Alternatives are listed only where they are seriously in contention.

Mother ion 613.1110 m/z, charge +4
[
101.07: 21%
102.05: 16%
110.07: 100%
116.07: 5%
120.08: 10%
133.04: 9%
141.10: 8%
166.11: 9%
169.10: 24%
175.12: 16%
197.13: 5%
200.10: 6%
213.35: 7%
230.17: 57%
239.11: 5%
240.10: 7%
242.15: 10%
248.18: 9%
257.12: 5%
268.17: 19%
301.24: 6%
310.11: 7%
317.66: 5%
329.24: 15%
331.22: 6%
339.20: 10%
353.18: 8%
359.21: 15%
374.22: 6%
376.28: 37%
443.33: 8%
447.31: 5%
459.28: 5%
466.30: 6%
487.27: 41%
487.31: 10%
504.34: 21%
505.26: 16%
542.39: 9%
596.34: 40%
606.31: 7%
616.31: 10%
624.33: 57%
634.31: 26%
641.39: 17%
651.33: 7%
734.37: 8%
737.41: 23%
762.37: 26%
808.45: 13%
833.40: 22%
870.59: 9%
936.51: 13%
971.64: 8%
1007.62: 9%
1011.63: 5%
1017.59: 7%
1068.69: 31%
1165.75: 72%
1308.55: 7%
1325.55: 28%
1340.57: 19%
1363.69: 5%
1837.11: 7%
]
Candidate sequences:
* [TMT6plex]-GSMEQAPAVALPPTHK[TMT6plex]K[TMT6plex] - 0.99
Modified residues: a TMT 6/10/11-plex tag on the N-terminus, a TMT 6/10/11-plex tag on K16 and a TMT 6/10/11-plex tag on K17
Theoretical neutral mass: 2448.4131 Da
Precursor mass error: +0.7 ppm
Share of listed intensity explained: 47%
Bonds covered: 10 of 16
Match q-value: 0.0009
Protein match: RelA-associated inhibitor (PPP1R13L, Q8WUF5)
Location: 525-541
Peak assignments:
immonium Q: 101.07
immonium E: 102.05
immonium H: 110.07
intact tag: 230.17
int. AVA: 242.15
int. PAV: 268.17
int. APAV: 339.20
b2: 374.22
y1: 376.28
b3: 505.26
a4: 606.31
b4: 634.31
a5: 734.37
b5: 762.37
b6: 833.40
y3: 870.59
y4: 971.64
y5: 1068.69
y6: 1165.75

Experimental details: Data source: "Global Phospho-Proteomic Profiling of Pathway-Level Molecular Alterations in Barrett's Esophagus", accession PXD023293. Taxonomy: Homo sapiens. Recorded for this sample: material: esophageal biopsy; multiplexed: Barrett's esophagus, paired adjacent normal and non-Barrett's control biopsies. Enzyme used for proteolysis: trypsin. Acquired on Q Exactive HF-X. Fragment peaks have been charge-reduced to 1+ wherever their charge could be determined.